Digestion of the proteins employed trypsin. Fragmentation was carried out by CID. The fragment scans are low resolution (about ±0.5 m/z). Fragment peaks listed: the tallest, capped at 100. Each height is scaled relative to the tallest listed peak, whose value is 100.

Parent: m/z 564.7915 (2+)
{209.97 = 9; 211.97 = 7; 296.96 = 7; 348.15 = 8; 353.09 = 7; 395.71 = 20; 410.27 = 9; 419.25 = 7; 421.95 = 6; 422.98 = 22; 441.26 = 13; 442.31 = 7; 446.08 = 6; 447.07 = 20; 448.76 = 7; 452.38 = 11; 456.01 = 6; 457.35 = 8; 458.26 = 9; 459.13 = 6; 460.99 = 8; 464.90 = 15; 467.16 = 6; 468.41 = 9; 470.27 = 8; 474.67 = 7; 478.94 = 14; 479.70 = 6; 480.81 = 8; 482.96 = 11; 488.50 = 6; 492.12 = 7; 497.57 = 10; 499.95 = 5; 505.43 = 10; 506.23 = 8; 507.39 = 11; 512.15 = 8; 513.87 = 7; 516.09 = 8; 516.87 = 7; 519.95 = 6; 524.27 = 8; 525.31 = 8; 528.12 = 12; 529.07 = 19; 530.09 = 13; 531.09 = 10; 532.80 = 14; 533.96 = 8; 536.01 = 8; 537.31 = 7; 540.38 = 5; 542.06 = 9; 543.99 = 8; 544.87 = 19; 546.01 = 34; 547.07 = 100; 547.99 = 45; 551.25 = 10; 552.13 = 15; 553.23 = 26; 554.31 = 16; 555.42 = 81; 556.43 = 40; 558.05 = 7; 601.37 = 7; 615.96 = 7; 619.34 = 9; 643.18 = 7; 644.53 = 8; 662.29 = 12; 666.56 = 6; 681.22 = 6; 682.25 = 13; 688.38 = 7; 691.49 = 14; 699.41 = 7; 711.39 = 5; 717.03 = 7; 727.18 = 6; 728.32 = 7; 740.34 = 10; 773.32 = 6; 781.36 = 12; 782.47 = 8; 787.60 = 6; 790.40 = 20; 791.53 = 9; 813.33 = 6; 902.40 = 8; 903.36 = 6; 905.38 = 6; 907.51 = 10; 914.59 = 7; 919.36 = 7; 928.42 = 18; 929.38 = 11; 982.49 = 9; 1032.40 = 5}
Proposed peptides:
#1 AEFVQIFM(ox)K (0.99)
Bond coverage: 5 of 8
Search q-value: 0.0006
Interpreted peaks:
  441.26 y3
  682.25 y5
  781.36 y6
  928.42 y7
  464.90 y7^2+
  348.15 b3
  447.07 b4
  688.38 b6
  982.49 b8
  555.42 p-H2O^2+
  929.38 y7 M+1